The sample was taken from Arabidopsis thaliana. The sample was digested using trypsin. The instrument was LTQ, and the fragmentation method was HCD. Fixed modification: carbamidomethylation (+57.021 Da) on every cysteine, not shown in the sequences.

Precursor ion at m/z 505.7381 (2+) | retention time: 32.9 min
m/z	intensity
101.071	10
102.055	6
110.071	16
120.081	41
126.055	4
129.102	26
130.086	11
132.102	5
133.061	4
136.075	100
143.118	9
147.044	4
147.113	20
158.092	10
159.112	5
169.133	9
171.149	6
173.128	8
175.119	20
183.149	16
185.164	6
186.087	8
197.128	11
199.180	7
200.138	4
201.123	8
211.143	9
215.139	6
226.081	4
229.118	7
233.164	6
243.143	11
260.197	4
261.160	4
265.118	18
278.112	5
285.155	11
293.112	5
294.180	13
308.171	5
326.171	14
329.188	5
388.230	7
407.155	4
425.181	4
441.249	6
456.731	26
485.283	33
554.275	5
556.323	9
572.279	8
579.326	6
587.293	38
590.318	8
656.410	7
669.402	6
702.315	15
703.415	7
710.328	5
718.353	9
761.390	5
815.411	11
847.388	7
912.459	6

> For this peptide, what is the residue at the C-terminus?
It is lysine (K).

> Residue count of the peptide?
The peptide is 7 residues long.

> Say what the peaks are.
147.113: y1 +K
294.180: y2 +F
441.249: y3 +F
718.353: y5 +NY
847.388: y6 +E
293.112: b2 +YE
407.155: b3 +N
129.102: y1-H2O
130.086: y1-NH3
265.118: a2
425.181: NYF internal
102.055: Imm-E
120.081: Imm-F
136.075: Imm-Y

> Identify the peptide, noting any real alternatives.
YENYFFK
Chance of being right: 0.90
Other contenders: none

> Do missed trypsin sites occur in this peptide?
None present.

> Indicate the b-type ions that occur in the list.
b2 and b3.